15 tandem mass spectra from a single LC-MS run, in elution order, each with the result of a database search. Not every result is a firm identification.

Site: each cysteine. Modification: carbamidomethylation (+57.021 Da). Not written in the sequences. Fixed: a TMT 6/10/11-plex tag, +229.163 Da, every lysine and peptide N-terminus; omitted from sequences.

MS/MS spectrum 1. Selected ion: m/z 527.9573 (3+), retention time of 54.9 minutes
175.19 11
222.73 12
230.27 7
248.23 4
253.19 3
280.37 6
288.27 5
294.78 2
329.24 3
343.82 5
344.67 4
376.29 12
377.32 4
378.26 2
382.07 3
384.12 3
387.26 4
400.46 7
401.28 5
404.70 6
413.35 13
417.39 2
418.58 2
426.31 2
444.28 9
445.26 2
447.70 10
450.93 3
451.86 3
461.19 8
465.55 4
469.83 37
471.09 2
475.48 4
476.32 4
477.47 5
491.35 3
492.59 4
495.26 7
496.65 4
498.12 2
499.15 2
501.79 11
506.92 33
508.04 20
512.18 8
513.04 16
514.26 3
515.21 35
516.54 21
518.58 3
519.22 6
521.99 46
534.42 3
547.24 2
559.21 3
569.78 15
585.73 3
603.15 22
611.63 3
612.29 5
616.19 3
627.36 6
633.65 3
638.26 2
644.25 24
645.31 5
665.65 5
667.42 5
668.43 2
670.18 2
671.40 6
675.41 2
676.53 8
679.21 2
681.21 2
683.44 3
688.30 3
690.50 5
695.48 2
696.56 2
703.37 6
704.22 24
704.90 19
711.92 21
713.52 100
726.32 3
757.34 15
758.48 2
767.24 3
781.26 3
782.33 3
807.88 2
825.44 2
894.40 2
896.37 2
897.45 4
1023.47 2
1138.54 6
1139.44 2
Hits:
1) VADQ[+0.9840]IHEDLRR, probability 99%
Cleavages seen: 8 of 10; Measured neutral mass: 1580.850 Da
Marked peaks: y1 at 175.19, y3 2+ at 222.73, b1 at 329.24, y6 2+ at 413.35, y3 at 444.28, y3 isotope at 445.26, b6 2+ at 447.70, y7 2+ at 469.83, b7 2+ at 512.18, b3 at 515.21, parent-H2O 3+ at 521.99, y4 at 559.21, b8 2+ at 569.78, b4 at 644.25, b4 isotope at 645.31, y5 at 688.30, b10 2+ at 704.22, b5 at 757.34, b5 isotope at 758.48, y6 at 825.44, b6 at 894.40, b7 at 1023.47, b8 at 1138.54, b8 isotope at 1139.44

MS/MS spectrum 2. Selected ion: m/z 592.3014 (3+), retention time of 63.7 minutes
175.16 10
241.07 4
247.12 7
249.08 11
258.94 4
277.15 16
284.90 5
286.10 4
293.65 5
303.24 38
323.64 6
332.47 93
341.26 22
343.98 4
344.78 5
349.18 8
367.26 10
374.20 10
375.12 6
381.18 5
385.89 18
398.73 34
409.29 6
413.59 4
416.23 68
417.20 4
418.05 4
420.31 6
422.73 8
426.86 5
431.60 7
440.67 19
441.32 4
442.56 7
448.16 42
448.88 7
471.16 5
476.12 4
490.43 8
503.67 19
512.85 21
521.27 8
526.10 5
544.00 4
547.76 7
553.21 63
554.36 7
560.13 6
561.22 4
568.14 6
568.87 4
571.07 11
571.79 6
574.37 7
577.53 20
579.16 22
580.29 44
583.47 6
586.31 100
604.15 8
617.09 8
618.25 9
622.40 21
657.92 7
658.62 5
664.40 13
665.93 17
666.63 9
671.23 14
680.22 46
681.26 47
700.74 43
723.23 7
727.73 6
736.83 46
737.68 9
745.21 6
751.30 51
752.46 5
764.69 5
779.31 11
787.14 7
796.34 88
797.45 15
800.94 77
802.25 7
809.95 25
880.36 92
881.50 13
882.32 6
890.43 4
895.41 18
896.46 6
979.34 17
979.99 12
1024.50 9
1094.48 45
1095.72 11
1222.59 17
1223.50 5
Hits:
1) W[+3.9949]TTEEVDQHLQR, probability 90%
Cleavages seen: 11 of 11; Measured neutral mass: 1773.882 Da
Marked peaks: y1 at 175.16, y4 2+ at 277.15, y2 at 303.24, y5 2+ at 341.26, y6 2+ at 398.73, y3 at 416.23, y3 isotope at 417.20, b1 at 420.31, b5 2+ at 440.67, y7 2+ at 448.16, y8-H2O 2+ at 503.67, y8 2+ at 512.85, b2 at 521.27, b7 2+ at 547.76, y4 at 553.21, y4 isotope at 554.36, y9 2+ at 577.53, parent-H2O 3+ at 586.31, b3 at 622.40, b9-H2O 2+ at 671.23, b9 2+ at 680.22, y5 at 681.26, b10 2+ at 736.83, b4 at 751.30, b4 isotope at 752.46, y6-NH3 at 779.31, y6 at 796.34, y6 isotope at 797.45, b11 2+ at 800.94, b5 at 880.36, b5 isotope at 881.50, y7 at 895.41, y7 isotope at 896.46, b6 at 979.34, y8 at 1024.50, b7 at 1094.48, b8 at 1222.59, b8 isotope at 1223.50

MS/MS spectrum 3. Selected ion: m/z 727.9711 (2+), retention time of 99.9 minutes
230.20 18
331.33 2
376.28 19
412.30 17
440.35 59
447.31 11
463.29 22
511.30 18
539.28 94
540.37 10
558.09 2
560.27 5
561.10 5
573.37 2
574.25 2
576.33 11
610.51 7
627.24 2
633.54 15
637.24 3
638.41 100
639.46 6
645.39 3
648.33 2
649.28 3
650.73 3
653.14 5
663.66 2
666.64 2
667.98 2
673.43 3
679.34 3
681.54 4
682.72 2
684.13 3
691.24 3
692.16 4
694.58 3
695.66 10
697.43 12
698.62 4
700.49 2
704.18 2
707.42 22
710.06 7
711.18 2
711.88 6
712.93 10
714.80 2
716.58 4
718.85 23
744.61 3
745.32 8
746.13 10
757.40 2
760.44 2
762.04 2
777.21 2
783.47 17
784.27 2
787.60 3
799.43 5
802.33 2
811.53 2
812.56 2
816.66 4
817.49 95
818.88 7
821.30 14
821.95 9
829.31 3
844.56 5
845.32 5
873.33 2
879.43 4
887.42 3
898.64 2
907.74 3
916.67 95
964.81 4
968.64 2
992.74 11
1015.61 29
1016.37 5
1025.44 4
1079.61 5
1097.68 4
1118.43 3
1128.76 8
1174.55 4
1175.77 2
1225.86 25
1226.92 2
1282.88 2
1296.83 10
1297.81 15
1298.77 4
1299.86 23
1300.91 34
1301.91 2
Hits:
1) PLVVSPGLSK, probability 99%
Cleavages seen: 8 of 9; Measured neutral mass: 1453.928 Da
Marked peaks: y1 at 376.28, a2 at 412.30, b2 at 440.35, y2 at 463.29, a3 at 511.30, b3 at 539.28, b3 isotope at 540.37, y3 at 576.33, a4 at 610.51, y4 at 633.54, b4 at 638.41, b4 isotope at 639.46, a5 at 697.43, b5-H2O at 707.42, parent-H2O 2+ at 718.85, y6-H2O at 799.43, y6 at 817.49, y7-H2O at 898.64, y7 at 916.67, b8 at 992.74, y8 at 1015.61, b9 at 1079.61, y9 at 1128.76

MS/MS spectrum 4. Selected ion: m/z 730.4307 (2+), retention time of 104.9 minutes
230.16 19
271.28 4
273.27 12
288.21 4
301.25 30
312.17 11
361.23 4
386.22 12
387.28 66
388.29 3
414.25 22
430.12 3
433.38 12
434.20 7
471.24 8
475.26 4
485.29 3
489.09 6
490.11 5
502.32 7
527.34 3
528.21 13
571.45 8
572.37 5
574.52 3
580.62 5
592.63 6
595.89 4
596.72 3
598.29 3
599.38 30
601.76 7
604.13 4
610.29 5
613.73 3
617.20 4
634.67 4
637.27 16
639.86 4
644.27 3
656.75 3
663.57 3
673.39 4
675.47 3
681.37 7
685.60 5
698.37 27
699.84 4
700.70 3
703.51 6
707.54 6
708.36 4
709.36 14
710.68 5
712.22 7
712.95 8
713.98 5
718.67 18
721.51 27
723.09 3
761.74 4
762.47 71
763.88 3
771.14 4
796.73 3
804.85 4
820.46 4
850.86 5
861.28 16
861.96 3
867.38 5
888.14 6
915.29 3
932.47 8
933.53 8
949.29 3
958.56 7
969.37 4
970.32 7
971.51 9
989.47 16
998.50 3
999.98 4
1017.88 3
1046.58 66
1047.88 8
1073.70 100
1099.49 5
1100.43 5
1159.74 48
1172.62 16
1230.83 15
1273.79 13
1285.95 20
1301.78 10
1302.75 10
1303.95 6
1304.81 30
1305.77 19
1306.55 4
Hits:
1) AIGGAYPVDVLR, probability 99%
Cleavages seen: 10 of 11; Measured neutral mass: 1458.847 Da
Marked peaks: y2-NH3 at 271.28, a1 at 273.27, y2 at 288.21, b1 at 301.25, a2 at 386.22, y3 at 387.28, y3 isotope at 388.29, b2 at 414.25, b3 at 471.24, y4-NH3 at 485.29, y4 at 502.32, b4 at 528.21, a5 or y11-H2O 2+ at 571.45, b5 at 599.38, y6-NH3 at 681.37, y6 at 698.37, parent-H2O 2+ at 721.51, b6 at 762.47, y7 at 861.28, y8 at 932.47, b8 at 958.56, y9-H2O at 971.51, y9 at 989.47, y10 at 1046.58, b9 at 1073.70, y11 at 1159.74, b10 at 1172.62, b11 at 1285.95

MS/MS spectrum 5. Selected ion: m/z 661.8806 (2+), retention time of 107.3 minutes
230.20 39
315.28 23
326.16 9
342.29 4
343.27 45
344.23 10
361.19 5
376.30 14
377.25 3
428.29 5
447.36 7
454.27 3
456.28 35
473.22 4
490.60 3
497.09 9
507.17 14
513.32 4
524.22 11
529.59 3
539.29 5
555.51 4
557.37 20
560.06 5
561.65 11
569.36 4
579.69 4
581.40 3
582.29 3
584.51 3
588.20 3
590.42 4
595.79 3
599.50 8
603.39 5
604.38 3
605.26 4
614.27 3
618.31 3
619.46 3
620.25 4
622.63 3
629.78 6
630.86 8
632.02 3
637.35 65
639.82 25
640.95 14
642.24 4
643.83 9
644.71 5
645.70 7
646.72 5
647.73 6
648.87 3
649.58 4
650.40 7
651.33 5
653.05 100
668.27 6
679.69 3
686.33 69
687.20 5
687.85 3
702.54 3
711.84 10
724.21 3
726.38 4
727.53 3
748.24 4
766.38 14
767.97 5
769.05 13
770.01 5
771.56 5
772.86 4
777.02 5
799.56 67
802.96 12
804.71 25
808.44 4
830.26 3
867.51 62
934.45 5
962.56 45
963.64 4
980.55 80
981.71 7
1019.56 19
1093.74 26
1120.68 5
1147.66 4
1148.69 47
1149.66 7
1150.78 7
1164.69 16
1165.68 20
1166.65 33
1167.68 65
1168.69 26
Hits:
1) LLTQ[+0.9840]LYGER, probability 99%
Cleavages seen: 8 of 8; Measured neutral mass: 1321.747 Da
Marked peaks: a1 at 315.28, b1 at 343.27, y3 at 361.19, a2 at 428.29, b2 at 456.28, y4-NH3 at 507.17, y4 at 524.22, b3 at 557.37, y5 at 637.35, parent-H2O 2+ at 653.05, b4 at 686.33, b4 isotope at 687.20, y6 at 766.38, a5 at 771.56, b5 at 799.56, y7 at 867.51, b6 at 962.56, b6 isotope at 963.64, y8 at 980.55, y8 isotope at 981.71, b7 at 1019.56, a8 at 1120.68, b8 at 1148.69, b8 isotope at 1149.66

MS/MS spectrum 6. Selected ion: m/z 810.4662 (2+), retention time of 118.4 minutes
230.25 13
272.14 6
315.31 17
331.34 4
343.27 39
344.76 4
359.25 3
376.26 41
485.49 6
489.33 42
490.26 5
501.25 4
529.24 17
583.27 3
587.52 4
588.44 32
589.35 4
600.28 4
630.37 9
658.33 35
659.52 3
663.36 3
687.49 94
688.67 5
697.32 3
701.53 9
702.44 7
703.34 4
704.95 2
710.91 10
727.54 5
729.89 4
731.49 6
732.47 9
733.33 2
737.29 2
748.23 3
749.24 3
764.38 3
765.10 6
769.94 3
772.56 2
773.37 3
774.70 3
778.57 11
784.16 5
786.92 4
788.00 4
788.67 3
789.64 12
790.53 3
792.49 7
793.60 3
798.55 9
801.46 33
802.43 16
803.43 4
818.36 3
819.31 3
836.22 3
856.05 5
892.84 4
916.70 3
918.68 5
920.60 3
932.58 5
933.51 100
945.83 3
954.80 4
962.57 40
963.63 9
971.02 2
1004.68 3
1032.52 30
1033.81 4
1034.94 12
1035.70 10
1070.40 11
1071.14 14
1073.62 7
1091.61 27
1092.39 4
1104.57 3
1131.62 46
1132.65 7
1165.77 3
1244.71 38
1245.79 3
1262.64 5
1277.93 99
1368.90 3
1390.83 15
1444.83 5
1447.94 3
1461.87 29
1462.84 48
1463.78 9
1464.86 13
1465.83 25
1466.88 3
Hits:
1) IWECDVVLK, probability 99%
Cleavages seen: 8 of 8; Measured neutral mass: 1618.918 Da
Marked peaks: a1 at 315.31, b1 at 343.27, y1-NH3 at 359.25, y1 at 376.26, y2 at 489.33, y2 isotope at 490.26, b2 at 529.24, y3 at 588.44, y3 isotope at 589.35, a3 at 630.37, b3 at 658.33, b3 isotope at 659.52, y4 at 687.49, y4 isotope at 688.67, parent-H2O 2+ at 801.46, b4 at 818.36, b5 at 933.51, y6 at 962.57, y6 isotope at 963.63, b6 at 1032.52, y7-H2O at 1073.62, y7 at 1091.61, b7 at 1131.62, b7 isotope at 1132.65, b8 at 1244.71, b8 isotope at 1245.79, y8 at 1277.93

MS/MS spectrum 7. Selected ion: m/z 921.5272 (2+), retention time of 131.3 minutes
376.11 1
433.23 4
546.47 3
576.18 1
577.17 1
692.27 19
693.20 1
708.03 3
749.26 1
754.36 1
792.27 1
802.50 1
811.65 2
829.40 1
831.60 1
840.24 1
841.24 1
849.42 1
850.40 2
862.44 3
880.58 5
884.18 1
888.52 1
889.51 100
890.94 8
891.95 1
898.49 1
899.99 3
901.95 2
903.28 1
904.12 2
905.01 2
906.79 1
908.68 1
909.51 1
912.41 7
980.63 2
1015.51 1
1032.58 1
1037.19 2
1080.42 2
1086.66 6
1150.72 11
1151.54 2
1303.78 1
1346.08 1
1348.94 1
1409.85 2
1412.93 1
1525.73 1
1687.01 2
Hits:
1) SIFDGLSTM[+15.9949]VIGK, probability 99%
Cleavages seen: 4 of 12; Measured neutral mass: 1841.040 Da
Marked peaks: y2 at 433.23, y3 at 546.47, b4 at 692.27, b4 isotope at 693.20, b6 at 862.44, parent-H2O 2+ at 912.41, y9 at 1150.72, y9 isotope at 1151.54, b11 at 1409.85

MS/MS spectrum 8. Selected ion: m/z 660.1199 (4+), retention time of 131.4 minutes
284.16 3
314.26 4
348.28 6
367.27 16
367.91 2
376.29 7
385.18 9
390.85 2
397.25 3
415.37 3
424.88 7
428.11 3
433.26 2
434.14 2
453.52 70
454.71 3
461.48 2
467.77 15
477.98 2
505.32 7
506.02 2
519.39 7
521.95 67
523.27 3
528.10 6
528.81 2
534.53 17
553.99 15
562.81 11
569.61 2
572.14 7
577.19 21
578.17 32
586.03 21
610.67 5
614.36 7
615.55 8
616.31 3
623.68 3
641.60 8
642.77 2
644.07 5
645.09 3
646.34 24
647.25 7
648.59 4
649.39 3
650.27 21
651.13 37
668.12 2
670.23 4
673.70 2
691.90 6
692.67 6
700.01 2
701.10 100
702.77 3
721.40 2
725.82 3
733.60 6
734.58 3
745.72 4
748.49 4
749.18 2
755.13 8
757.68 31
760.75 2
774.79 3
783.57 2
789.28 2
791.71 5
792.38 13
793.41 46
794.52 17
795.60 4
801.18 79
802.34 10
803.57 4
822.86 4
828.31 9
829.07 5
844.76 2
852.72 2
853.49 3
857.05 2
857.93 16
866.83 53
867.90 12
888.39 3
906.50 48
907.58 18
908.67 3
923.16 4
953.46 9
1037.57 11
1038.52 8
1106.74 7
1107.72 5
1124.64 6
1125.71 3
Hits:
1) SLTDFLMSLTQ[+0.9840]QHGDKK, probability 75%
2) SLTDFLMSLTQQ[+0.9840]HGDKK, probability 20%
Measured neutral mass: 2636.450 Da
Marked peaks (top candidate): y2 2+ at 367.27, y1 at 376.29, y4 2+ at 453.52, y8 3+ at 467.77, y5 2+ at 521.95, y10 3+ at 534.53, b8-H2O 2+ at 553.99, b8 2+ at 562.81, y11 3+ at 578.17, y6 2+ at 586.03, b4 at 646.34, b4 isotope at 647.25, y7 2+ at 650.27, y8 2+ at 701.10, y2 at 733.60, y9 2+ at 757.68, b5 at 793.41, b5 isotope at 794.52, y10 2+ at 801.18, b13 2+ or y11 2+ at 866.83, b6 at 906.50, b6 isotope at 907.58, b15 2+ at 953.46, b7 at 1037.57, b7 isotope at 1038.52, b8 at 1124.64, b8 isotope at 1125.71

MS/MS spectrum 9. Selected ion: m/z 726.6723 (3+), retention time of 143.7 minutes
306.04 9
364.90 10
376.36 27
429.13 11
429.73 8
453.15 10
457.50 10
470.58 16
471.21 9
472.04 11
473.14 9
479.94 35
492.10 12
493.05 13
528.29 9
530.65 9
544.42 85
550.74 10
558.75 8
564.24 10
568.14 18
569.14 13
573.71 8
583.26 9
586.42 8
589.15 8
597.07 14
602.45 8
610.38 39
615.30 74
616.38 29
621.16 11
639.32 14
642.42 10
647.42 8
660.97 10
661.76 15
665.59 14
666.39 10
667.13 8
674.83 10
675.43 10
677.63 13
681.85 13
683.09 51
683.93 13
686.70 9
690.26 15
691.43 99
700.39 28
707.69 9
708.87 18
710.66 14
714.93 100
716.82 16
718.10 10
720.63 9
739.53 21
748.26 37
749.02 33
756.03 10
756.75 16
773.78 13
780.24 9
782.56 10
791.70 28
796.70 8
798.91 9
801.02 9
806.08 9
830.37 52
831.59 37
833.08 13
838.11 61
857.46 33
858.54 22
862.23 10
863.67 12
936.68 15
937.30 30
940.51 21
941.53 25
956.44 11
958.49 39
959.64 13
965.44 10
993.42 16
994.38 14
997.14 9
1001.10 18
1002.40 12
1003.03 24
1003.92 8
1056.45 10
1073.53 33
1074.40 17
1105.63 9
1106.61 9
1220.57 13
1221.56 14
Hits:
1) DQAAIETFDQFN[+0.9840]DFMR, probability 98%
Cleavages seen: 8 of 15; Measured neutral mass: 2176.995 Da
Marked peaks: y2 at 306.04, y3 at 453.15, y7 2+ or b7 2+ at 479.94, b3 or b8-H2O 2+ at 544.42, y4 at 568.14, b4 at 615.30, b4 isotope at 616.38, b10 2+ at 674.83, y5 at 683.09, y5 isotope at 683.93, b11 2+ at 748.26, y12 2+ at 782.56, b12 2+ at 806.08, y6 at 830.37, b6 at 857.46, b6 isotope at 858.54, b13 2+ at 863.67, b7-H2O or y7-H2O at 940.51, y7 or b7 at 958.49, y8 at 1073.53, y8 isotope at 1074.40, b8 at 1105.63, b9 or y9 at 1220.57

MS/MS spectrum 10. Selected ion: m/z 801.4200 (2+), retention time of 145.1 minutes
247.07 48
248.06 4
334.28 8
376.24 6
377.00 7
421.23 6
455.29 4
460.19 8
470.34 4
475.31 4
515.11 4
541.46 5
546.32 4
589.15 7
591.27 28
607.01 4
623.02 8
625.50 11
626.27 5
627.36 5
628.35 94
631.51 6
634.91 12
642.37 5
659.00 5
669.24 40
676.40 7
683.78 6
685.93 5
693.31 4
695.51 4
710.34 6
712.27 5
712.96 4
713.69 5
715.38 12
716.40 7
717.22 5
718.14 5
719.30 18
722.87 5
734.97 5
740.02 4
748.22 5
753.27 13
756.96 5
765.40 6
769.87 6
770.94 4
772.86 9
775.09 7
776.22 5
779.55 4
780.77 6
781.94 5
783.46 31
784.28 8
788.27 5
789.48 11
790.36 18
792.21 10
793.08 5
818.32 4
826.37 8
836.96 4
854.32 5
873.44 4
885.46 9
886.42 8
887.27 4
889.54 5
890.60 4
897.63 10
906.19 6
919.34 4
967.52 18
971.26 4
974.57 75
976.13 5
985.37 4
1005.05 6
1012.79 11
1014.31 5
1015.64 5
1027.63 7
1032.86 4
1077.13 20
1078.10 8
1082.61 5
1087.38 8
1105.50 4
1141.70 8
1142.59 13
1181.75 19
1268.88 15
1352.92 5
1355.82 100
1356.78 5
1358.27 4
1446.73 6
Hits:
1) DAVIPEIDVSSPM, probability 99%
Cleavages seen: 7 of 12; Measured neutral mass: 1600.825 Da
Marked peaks: y2 at 247.07, y3 at 334.28, y4 at 421.23, b4 at 628.35, parent-H2O 2+ at 792.21, b7 at 967.52, y9 at 974.57, b8 at 1082.61, y10 at 1087.38, b9 at 1181.75, b10 at 1268.88, b11 at 1355.82, b11 isotope at 1356.78

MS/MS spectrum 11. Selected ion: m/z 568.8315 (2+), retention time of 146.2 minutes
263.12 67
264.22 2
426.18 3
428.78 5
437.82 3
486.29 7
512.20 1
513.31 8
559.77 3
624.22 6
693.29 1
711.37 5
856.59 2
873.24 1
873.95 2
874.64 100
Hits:
1) VALPTYPF, probability 85%
2) something unlisted, probability 15%
Cleavages seen: 3 of 7; Measured neutral mass: 1135.648 Da
Marked peaks: y2 at 263.12, y3 at 426.18, b3 at 513.31, parent-H2O 2+ at 559.77, y5 at 624.22, b5 at 711.37, b6 at 874.64

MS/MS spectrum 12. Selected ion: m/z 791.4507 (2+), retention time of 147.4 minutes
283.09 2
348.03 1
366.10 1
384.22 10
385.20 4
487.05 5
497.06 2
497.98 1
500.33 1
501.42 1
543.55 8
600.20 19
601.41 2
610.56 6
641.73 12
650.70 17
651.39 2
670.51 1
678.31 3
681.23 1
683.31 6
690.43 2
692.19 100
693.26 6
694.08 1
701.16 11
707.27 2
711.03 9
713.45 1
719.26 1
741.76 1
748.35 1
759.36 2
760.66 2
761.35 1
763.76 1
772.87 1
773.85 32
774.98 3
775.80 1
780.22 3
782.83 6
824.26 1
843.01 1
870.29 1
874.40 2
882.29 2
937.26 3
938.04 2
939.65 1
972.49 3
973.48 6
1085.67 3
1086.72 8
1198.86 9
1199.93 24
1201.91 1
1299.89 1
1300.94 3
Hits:
1) TIESVNVLITTY, probability 85%
2) something unlisted, probability 15%
Cleavages seen: 4 of 11; Measured neutral mass: 1580.887 Da
Marked peaks: y3 at 384.22, y5 at 610.56, b5 at 759.36, b7 at 972.49, b8 at 1085.67, b9 at 1198.86

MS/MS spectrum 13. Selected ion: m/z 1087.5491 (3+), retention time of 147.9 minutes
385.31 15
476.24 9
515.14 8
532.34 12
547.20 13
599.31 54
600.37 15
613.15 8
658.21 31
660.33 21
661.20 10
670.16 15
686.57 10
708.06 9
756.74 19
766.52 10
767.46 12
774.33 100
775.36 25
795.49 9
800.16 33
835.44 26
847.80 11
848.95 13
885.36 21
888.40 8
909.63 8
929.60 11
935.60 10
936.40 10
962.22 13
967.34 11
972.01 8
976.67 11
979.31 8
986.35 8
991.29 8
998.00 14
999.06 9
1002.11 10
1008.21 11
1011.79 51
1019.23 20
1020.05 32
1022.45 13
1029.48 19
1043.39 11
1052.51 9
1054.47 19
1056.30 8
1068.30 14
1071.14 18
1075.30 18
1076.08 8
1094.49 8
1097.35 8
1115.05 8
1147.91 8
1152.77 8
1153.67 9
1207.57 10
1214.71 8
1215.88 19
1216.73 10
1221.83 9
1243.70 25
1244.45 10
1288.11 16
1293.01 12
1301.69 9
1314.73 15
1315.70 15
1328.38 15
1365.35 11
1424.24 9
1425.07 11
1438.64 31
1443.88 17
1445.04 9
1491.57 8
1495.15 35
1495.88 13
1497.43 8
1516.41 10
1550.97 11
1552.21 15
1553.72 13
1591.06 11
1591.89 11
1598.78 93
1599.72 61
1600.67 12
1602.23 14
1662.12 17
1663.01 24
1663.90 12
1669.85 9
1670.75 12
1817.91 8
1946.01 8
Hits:
1) FVALNPGTWVEFAPEEQETESHFIPR with an M+1 precursor, probability 98%
Cleavages seen: 13 of 25; Measured neutral mass: 3259.625 Da (M+1 peak)
Marked peaks: y3 at 385.31, b2 at 476.24, y4 at 532.34, b10 2+ at 658.21, b4 at 660.33, b4 isotope at 661.20, b5 at 774.33, b5 isotope at 775.36, y13 2+ at 800.16, y14 2+ at 835.44, y7 at 885.36, b15-H2O 2+ at 935.60, b8-H2O at 1011.79, b8 at 1029.48, b9 at 1215.88, b9 isotope at 1216.73, y10 or y21 2+ at 1243.70, b10 at 1314.73, b10 isotope at 1315.70, b23 2+ at 1438.64, b11 at 1443.88, b11 isotope at 1445.04, b24 2+ at 1495.15, b12 at 1591.06, b12 isotope at 1591.89, y13 at 1598.78, y13 isotope at 1599.72, b13 at 1662.12, y14 at 1669.85, y14 isotope at 1670.75, y16 at 1946.01

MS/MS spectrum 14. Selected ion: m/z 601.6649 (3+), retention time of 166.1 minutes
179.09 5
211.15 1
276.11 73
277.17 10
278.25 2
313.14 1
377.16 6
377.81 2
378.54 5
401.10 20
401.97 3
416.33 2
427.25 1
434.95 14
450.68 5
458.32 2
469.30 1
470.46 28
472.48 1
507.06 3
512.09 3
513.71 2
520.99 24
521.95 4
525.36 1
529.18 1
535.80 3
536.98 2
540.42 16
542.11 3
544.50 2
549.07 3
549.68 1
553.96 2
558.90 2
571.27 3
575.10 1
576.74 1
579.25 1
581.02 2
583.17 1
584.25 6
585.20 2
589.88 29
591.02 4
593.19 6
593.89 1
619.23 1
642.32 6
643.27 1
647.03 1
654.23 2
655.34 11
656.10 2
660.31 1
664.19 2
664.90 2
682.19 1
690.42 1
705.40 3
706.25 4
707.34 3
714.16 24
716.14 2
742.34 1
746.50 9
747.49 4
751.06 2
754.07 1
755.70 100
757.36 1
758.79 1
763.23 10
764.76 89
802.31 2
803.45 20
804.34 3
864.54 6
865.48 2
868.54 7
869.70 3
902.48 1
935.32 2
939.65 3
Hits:
1) ADLILIATGTEVTPC, probability 99%
Cleavages seen: 8 of 14; Measured neutral mass: 1801.973 Da
Marked peaks: y1 at 179.09, y2 at 276.11, y3 at 377.16, b6 2+ at 434.95, b7 2+ at 470.46, b8 2+ at 520.99, b9-H2O 2+ at 540.42, b4 at 642.32, b4 isotope at 643.27, b11-H2O 2+ at 655.34, y6 at 706.25, b12 2+ at 714.16, b13-H2O 2+ or b5 at 755.70, y7 at 763.23, b13 2+ at 764.76, y8 at 864.54, y8 isotope at 865.48, b6 at 868.54, b6 isotope at 869.70, b7 at 939.65

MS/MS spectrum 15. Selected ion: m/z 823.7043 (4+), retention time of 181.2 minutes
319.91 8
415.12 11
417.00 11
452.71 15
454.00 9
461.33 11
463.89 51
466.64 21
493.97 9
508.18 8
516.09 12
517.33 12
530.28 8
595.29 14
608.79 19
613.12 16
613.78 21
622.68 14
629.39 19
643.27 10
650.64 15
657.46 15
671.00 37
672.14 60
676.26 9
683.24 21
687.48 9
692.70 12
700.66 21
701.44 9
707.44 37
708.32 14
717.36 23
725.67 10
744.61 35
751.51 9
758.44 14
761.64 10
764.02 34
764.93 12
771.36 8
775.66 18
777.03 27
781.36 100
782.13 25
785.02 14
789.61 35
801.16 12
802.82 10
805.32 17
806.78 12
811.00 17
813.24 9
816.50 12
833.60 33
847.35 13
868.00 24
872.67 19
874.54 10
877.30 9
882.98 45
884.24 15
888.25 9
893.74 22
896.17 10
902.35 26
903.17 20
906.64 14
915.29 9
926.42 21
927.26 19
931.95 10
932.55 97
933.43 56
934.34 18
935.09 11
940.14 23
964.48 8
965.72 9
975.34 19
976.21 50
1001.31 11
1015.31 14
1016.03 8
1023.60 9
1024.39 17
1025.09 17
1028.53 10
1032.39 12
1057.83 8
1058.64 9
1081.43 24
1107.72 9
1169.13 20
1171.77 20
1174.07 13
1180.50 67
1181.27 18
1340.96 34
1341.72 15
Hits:
1) NATLFGVPTLVAINYFPTDTPAEIELVR with an M+1 precursor, probability 98%
Cleavages seen: 9 of 27; Measured neutral mass: 3290.788 Da (M+1 peak)
Marked peaks: y8 2+ at 463.89, b4 or y5 at 629.39, y12 2+ at 671.00, b11 2+ at 672.14, y13 2+ at 744.61, y6 at 758.44, b6 at 833.60, y15 2+ at 882.98, b7 at 932.55, b7 isotope at 933.43, y17 2+ at 975.34, b16 2+ at 976.21, y19 2+ at 1081.43, y21 2+ at 1180.50, y12 at 1340.96

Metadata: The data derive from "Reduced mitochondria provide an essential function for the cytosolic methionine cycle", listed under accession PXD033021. The sample comes from Paratrimastix pyriformis. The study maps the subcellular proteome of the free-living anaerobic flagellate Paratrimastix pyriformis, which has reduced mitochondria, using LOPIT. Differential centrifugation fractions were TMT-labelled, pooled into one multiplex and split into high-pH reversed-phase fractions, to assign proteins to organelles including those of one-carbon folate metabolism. Sample details: material: cells; tmt channels: differential centrifugation subcellular fractions (LOPIT). The proteins underwent trypsin digestion. MS2 spectra: CID, acquired on Orbitrap Fusion. Fragment m/z values are accurate only to about 0.5.